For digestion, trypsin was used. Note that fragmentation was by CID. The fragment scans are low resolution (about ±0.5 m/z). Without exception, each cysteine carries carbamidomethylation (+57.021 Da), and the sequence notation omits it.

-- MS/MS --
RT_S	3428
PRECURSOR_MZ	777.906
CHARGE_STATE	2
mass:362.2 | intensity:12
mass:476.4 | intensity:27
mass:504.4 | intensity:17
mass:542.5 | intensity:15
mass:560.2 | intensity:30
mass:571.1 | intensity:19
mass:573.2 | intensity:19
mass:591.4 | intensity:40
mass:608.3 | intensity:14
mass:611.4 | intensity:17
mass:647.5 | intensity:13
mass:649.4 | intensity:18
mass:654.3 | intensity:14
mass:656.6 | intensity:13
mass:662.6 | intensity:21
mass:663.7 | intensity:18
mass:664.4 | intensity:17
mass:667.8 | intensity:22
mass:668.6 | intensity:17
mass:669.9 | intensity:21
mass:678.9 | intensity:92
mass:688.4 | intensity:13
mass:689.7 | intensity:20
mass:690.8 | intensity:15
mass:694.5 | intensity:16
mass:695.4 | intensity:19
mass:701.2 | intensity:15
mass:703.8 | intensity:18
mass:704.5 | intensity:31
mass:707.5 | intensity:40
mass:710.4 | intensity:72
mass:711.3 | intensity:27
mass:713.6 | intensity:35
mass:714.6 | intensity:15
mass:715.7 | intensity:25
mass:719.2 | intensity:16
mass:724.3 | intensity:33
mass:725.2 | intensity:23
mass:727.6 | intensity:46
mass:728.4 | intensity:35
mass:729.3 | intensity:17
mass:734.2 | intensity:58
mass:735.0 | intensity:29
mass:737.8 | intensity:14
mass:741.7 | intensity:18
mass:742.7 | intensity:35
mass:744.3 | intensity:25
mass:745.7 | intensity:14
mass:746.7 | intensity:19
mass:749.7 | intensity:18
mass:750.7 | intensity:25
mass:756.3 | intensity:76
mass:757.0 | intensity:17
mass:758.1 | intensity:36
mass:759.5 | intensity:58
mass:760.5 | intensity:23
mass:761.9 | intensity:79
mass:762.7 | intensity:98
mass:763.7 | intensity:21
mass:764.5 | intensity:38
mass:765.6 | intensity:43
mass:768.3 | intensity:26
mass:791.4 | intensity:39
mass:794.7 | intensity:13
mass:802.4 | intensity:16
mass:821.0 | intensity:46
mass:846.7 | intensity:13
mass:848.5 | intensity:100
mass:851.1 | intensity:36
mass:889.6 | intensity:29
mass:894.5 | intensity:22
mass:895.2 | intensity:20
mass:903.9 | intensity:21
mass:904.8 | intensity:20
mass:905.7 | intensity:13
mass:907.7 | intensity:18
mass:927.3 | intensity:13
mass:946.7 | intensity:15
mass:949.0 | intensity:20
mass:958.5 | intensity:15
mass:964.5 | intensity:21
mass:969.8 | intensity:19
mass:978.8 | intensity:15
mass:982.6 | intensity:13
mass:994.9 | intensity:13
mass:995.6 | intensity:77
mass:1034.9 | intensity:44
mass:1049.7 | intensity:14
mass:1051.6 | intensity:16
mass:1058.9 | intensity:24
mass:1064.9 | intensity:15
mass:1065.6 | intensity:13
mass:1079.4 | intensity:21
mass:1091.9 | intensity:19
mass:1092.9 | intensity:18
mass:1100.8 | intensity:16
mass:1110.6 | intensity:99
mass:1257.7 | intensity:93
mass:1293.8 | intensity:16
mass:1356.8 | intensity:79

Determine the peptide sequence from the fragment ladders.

Precursor m/z 777.906, charge 2+, neutral mass 1553.797 Da.

y ladder as read from the C-terminus, with water plus a proton (19.018) as the base:
y? 476.4: +457.4 = unidentified residues
y? 591.4: +115.0 = D
y? 704.5: +113.1 = L/I
y? 791.4: +86.9 = S
y? 848.5: +57.1 = G
y? 995.6: +147.1 = F
y? 1110.6: +115.0 = D
y? 1257.7: +147.1 = F
y? 1356.8: +99.1 = V
From the last y ion to the whole peptide (MH+): 198.0 = tentatively P + T, or V + V, order unknown

We read the b series from the N-terminus, starting from a proton (1.007):
b? 560.2: +559.2 = unidentified residues
b? 707.5: +147.3 = F
b? 764.5: +57.0 = G
b? 964.5: +200.0 = tentatively A + E, or L/I + S, or T + V, order unknown
b? 1293.8: +329.3 = unidentified residues
What remains between the final b ion and the whole peptide (MH+, less water)? 243.0 = tentatively D + K/Q, or E + N, or G + W, or R + S, order unknown

Across the two ladders, b 1293.8 to the complement of y 476.4: 214.4 = tentatively D + V, or L/I + T, order unknown

These steps get as far as (198.0 Da)VFDFGSLD(214.4 Da)(243.0 Da), leaving the gaps open. Leu and Ile weigh the same, so both are written L.

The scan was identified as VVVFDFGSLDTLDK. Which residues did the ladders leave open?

198.0: VV, 198.137 by calculation
214.4: TL, 214.132 by calculation
243.0: DK, 243.122 by calculation
Total: 1553.798 Da calculated, 1553.797 Da from the precursor.

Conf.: 99%
Peaks accounted for: y4 (476.4); b5 (560.2); y5 (591.4); y12++ (678.9); y6 (704.5); b6 (707.5); b7 (764.5); y7 (791.4); y8 (848.5); b9 (964.5); y9 (995.6); y10 (1110.6); y11 (1257.7); b12 (1293.8); y12 (1356.8)